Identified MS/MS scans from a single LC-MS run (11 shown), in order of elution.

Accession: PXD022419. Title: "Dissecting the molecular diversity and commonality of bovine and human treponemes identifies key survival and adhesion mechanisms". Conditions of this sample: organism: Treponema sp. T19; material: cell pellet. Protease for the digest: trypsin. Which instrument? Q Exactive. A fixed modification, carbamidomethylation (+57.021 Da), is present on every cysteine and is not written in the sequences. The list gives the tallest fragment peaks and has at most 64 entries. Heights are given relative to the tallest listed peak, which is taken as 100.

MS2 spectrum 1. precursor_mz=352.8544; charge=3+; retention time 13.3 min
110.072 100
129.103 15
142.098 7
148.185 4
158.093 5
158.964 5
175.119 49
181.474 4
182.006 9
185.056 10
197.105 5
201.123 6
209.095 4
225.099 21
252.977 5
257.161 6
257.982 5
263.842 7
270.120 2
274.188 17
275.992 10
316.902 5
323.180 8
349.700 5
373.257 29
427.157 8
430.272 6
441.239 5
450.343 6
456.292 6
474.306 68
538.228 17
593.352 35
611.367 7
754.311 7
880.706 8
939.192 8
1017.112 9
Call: KDDSHTVVR (prob. 99%)
PTMs: none
Error: +5.1 ppm
Backbone bonds with an ion: 6 of 8
Fragment matches:
  175.119 y1
  274.188 y2
  373.257 y3
  474.306 y4
  611.367 y5
  349.700 y6++
  158.093 y1-NH3
  257.161 y2-NH3
  456.292 y4-H2O
  593.352 y5-H2O
  197.105 int(SH-CO)
  201.123 int(TV)
  225.099 int(SH)
  110.072 H immonium

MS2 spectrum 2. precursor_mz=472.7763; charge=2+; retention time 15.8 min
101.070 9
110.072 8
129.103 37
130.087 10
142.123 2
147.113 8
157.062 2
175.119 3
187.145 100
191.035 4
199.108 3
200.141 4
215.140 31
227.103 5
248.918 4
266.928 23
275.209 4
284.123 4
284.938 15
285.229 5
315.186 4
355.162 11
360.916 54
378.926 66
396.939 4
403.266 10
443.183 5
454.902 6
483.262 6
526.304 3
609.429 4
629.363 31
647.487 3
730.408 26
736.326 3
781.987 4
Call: TLTPEGAKK (prob. 98%)
PTMs: none
Error: +4.4 ppm
Backbone bonds with an ion: 5 of 8
Fragment matches:
  147.113 y1
  275.209 y2
  403.266 y4
  629.363 y6
  315.186 y6++
  730.408 y7
  215.140 b2
  129.103 y1-H2O
  130.087 y1-NH3
  187.145 a2
  199.108 int(TP)
  200.141 int(AK)
  227.103 int(PE)
  284.123 int(PEG)
  355.162 int(PEGA)

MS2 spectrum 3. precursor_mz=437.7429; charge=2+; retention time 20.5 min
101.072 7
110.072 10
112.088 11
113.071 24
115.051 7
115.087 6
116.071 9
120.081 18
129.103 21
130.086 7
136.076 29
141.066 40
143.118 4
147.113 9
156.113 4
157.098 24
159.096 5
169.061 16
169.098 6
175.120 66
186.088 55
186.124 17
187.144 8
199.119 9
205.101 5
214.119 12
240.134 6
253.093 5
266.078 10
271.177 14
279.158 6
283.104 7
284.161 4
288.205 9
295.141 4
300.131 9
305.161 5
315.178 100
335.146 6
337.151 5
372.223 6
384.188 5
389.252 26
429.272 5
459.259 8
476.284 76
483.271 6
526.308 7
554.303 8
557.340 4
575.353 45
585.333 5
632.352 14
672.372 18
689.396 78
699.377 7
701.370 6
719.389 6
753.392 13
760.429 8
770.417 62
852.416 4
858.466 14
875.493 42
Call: NANVSTIR (prob. 99%)
PTMs: none
Error: +5.0 ppm
Backbone bonds with an ion: 7 of 7
Fragment matches:
  175.120 y1
  288.205 y2
  389.252 y3
  476.284 y4
  575.353 y5
  689.396 y6
  760.429 y7
  186.088 b2
  300.131 b3
  271.177 y2-NH3
  372.223 y3-NH3
  459.259 y4-NH3
  557.340 y5-H2O
  672.372 y6-NH3
  169.061 b2-NH3
  283.104 b3-NH3
  186.124 int(NV-CO)
  214.119 int(NV)
  112.088 R-NH3 immonium

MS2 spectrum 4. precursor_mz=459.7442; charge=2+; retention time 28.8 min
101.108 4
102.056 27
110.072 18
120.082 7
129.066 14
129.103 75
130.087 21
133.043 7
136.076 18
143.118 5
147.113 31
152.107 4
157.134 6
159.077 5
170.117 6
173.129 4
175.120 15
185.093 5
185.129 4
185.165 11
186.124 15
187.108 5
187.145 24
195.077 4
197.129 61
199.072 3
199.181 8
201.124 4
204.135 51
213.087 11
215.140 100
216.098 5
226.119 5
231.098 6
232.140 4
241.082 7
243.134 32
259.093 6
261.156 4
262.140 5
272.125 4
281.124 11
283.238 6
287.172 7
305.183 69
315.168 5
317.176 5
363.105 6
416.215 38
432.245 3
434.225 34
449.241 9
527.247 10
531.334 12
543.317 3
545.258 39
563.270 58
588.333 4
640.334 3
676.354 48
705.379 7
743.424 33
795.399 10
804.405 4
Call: ELLEETGK (prob. 99%)
PTMs: none
Error: +3.6 ppm
Backbone bonds with an ion: 6 of 7
Fragment matches:
  147.113 y1
  204.135 y2
  305.183 y3
  434.225 y4
  563.270 y5
  676.354 y6
  243.134 b2
  129.103 y1-H2O
  130.087 y1-NH3
  186.124 y2-H2O
  187.108 y2-NH3
  287.172 y3-H2O
  416.215 y4-H2O
  545.258 y5-H2O
  102.056 a1
  215.140 a2
  159.077 int(TG)
  213.087 int(ET-H2O)
  231.098 int(ET)
  241.082 int(EE-H2O)
  259.093 int(EE)
  101.108 K immonium

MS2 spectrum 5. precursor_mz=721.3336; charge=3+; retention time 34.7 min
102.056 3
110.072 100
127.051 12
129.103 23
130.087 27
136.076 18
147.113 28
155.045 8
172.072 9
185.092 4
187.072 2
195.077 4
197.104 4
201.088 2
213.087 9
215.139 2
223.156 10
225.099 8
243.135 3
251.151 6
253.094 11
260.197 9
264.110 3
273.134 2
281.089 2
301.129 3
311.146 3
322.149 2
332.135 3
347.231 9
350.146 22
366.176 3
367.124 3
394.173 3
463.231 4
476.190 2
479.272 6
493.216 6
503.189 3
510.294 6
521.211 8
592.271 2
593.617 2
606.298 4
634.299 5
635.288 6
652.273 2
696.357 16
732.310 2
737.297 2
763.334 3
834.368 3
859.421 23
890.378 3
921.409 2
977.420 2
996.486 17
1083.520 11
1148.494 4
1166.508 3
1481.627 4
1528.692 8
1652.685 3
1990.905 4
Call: GNPDHIEASSASHYGEYSLK (prob. 99%)
PTMs: none
Error: +3.6 ppm
Backbone bonds with an ion: 14 of 19
Fragment matches:
  147.113 y1
  260.197 y2
  347.231 y3
  510.294 y4
  696.357 y6
  859.421 y7
  996.486 y8
  1083.520 y9
  1528.692 y14
  1990.905 y18
  172.072 b2
  521.211 b5
  634.299 b6
  763.334 b7
  834.368 b8
  921.409 b9
  1166.508 b12
  1652.685 b16
  129.103 y1-H2O
  130.087 y1-NH3
  155.045 b2-NH3
  367.124 b4-NH3
  1148.494 b12-H2O
  493.216 a5
  606.298 a6
  185.092 int(PD-CO)
  187.072 int(GE)
  197.104 int(SH-CO)
  201.088 int(EA)
  213.087 int(PD)
  215.139 int(IE-CO)
  223.156 int(HI-CO)
  225.099 int(SH)
  243.135 int(IE)
  251.151 int(HI)
  253.094 int(DH)
  273.134 int(HY-CO)
  301.129 int(HY)
  350.146 int(PDH)
  366.176 int(DHI)
  463.231 int(PDHI)
  592.271 int(PDHIE)
  102.056 E immonium
  110.072 H immonium
  136.076 Y immonium

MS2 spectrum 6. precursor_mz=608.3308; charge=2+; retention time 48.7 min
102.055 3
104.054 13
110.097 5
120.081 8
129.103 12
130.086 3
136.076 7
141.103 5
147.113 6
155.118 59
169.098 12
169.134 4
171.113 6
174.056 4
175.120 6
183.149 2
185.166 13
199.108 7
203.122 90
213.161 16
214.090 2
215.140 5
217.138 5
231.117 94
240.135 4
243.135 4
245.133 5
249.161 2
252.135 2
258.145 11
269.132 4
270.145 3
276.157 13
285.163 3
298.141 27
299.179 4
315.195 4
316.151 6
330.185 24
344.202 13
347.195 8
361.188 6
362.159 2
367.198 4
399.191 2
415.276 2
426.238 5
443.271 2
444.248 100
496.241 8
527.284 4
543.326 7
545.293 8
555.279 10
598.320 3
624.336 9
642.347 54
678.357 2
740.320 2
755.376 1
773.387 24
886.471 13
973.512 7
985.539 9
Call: VMVLMPTPAEK (prob. 99%)
PTMs: none
Error: +5.5 ppm
Backbone bonds with an ion: 9 of 10
Fragment matches:
  147.113 y1
  276.157 y2
  347.195 y3
  444.248 y4
  545.293 y5
  642.347 y6
  773.387 y7
  886.471 y8
  985.539 y9
  231.117 b2
  330.185 b3
  443.271 b4
  129.103 y1-H2O
  130.086 y1-NH3
  258.145 y2-H2O
  426.238 y4-H2O
  527.284 y5-H2O
  624.336 y6-H2O
  755.376 y7-H2O
  203.122 a2
  415.276 a4
  141.103 int(PA-CO)
  169.098 int(PA)
  171.113 int(PT-CO)
  185.166 int(VL-CO)
  199.108 int(PT)
  213.161 int(VL)
  217.138 int(LM-CO)
  245.133 int(LM)
  252.135 int(TPA-H2O)
  270.145 int(TPA)
  298.141 int(PAE)
  344.202 int(MVL)
  367.198 int(PTPA)
  399.191 int(TPAE)
  496.241 int(PTPAE)
  102.055 E immonium
  104.054 M immonium

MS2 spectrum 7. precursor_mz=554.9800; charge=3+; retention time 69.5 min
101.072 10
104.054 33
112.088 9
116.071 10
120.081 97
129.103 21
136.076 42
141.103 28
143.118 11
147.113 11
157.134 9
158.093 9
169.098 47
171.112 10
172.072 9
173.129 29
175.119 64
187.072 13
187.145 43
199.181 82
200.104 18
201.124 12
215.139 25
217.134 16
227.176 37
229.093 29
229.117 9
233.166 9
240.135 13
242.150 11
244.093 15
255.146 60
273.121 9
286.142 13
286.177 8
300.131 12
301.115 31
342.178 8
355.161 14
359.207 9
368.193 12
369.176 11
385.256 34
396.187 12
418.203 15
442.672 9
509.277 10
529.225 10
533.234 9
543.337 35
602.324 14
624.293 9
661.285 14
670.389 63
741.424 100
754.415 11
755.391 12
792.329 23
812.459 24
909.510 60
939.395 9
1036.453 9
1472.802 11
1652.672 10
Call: ILNGGAIDPAADGLLPR (prob. 90%)
PTMs: none
Error: +4.9 ppm
Backbone bonds with an ion: 7 of 16
Fragment matches:
  175.119 y1
  385.256 y3
  670.389 y6
  741.424 y7
  812.459 y8
  909.510 y9
  227.176 b2
  754.415 b8
  158.093 y1-NH3
  255.146 y2-NH3
  509.277 b6-NH3
  199.181 a2
  229.093 int(NGG)
  240.135 int(PAA)
  242.150 int(GAI)
  244.093 int(ADG)
  286.142 int(DGL)
  300.131 int(NGGA)
  342.178 int(LNGG)
  355.161 int(DPAA)
  112.088 R-NH3 immonium

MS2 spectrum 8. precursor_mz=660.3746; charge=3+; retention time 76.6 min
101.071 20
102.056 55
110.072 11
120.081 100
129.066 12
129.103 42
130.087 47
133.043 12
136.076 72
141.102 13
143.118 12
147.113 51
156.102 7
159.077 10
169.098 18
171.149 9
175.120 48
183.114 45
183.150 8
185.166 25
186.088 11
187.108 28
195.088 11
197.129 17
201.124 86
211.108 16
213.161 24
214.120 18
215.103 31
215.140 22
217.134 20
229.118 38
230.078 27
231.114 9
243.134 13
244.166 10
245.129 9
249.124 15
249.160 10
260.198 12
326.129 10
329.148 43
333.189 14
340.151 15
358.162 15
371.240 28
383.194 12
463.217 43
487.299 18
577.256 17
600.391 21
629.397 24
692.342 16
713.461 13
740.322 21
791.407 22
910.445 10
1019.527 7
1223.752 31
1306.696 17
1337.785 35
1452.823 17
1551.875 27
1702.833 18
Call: VDNVVDNPILRPSLNSVK (prob. 90%)
PTMs: none
Error: +8.7 ppm
Backbone bonds with an ion: 6 of 17
Fragment matches:
  147.113 y1
  1223.752 y11
  1337.785 y12
  1452.823 y13
  215.103 b2
  329.148 b3
  129.103 y1-H2O
  130.087 y1-NH3
  187.108 a2

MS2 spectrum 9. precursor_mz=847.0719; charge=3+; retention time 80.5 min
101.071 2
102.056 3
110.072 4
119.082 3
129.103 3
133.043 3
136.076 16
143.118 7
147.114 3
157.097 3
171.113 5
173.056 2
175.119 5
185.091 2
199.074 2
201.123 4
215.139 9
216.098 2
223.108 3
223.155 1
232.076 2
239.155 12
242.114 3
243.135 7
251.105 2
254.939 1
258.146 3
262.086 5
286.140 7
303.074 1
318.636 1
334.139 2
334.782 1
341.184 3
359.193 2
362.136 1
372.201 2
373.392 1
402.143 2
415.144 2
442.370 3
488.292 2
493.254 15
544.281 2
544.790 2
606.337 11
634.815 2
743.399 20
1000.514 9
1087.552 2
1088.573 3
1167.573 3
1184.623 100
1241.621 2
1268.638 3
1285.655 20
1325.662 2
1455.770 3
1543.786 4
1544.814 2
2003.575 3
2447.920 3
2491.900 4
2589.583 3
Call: GDLESYTCASGITPSGTVHIGNFR (prob. 90%)
PTMs: only the fixed ones
Error: +5.1 ppm
Backbone bonds with an ion: 11 of 23
Fragment matches:
  175.119 y1
  493.254 y4
  606.337 y5
  743.399 y6
  372.201 y6++
  1000.514 y9
  1087.552 y10
  544.281 y10++
  1184.623 y11
  1285.655 y12
  1455.770 y14
  173.056 b2
  286.140 b3
  1167.573 y11-NH3
  1268.638 y12-NH3
  634.815 y12-NH3++
  258.146 a3
  143.118 int(GI-CO)
  157.097 int(PS-CO)
  171.113 int(GI)
  185.091 int(PS)
  201.123 int(TV)
  215.139 int(IT)
  216.098 int(ASG)
  223.108 int(SY-CO)
  232.076 int(CA)
  242.114 int(PSG)
  243.135 int(LE)
  251.105 int(SY)
  262.086 int(TC)
  359.193 int(SGIT)
  102.056 E immonium
  110.072 H immonium
  133.043 C(cam) immonium
  136.076 Y immonium

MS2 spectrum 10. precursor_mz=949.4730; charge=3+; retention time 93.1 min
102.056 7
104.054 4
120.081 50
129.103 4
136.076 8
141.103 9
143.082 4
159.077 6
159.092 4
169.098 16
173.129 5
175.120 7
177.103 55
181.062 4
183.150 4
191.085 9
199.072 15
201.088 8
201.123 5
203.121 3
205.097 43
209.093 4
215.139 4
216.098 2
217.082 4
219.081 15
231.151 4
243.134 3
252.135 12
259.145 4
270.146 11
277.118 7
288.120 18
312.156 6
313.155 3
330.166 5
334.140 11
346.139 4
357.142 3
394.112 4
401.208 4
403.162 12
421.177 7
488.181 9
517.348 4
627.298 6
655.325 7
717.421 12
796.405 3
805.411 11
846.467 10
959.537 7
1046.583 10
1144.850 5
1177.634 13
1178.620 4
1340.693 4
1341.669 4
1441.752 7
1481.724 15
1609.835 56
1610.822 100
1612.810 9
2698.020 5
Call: GFESVSAEISMVPATYMSLEAETIRK (prob. 90%)
PTMs: none
Error: +3.3 ppm
Backbone bonds with an ion: 12 of 25
Fragment matches:
  517.348 y4
  717.421 y6
  846.467 y7
  959.537 y8
  1046.583 y9
  1177.634 y10
  1340.693 y11
  1441.752 y12
  1609.835 y14
  805.411 y14++
  205.097 b2
  334.140 b3
  421.177 b4
  129.103 y1-H2O
  796.405 y14-H2O++
  403.162 b4-H2O
  1341.669 b25-H2O++
  177.103 a2
  141.103 int(PA-CO)
  159.077 int(SA)
  169.098 int(PA)
  173.129 int(IS-CO)
  191.085 int(SM-CO)
  199.072 int(ES-H2O)
  201.088 int(AE)
  201.123 int(IS)
  215.139 int(TI)
  217.082 int(ES)
  219.081 int(SM)
  243.134 int(EI)
  252.135 int(PAT-H2O)
  270.146 int(PAT)
  277.118 int(FE)
  288.120 int(SAE)
  312.156 int(EIS-H2O)
  330.166 int(EIS)
  102.056 E immonium
  104.054 M immonium
  120.081 F immonium
  136.076 Y immonium

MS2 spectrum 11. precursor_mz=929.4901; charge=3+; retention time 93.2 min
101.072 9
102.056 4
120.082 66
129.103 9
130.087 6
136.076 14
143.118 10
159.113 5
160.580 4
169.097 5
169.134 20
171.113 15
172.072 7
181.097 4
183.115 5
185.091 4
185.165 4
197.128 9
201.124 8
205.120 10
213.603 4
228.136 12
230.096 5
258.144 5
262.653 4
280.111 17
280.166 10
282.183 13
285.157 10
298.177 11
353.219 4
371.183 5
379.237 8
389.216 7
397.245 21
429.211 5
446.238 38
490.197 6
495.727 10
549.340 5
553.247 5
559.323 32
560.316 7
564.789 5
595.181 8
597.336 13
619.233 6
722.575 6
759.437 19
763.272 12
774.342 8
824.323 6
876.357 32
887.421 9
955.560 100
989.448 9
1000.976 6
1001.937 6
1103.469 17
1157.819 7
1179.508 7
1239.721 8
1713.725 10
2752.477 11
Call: CFGDDPALIGGIAFINGIPVTVIGNQK (prob. 90%)
PTMs: only the fixed ones
Error: +0.4 ppm
Backbone bonds with an ion: 11 of 26
Fragment matches:
  389.216 y3
  446.238 y4
  559.323 y5
  280.166 y5++
  759.437 y7
  955.560 y9
  1239.721 y12
  595.181 b5
  763.272 b7
  876.357 b8
  989.448 b9
  1103.469 b11
  129.103 y1-H2O
  130.087 y1-NH3
  258.144 y2-NH3
  429.211 y4-NH3
  280.111 a2
  143.118 int(IG-CO)
  169.097 int(PA)
  169.134 int(PV-CO)
  171.113 int(IG)
  172.072 int(NG)
  183.115 int(VT-H2O)
  197.128 int(PV)
  201.124 int(VT)
  228.136 int(IN)
  282.183 int(PAL)
  285.157 int(ING)
  298.177 int(PVT)
  397.245 int(PVTV)
  101.072 Q immonium
  120.082 F immonium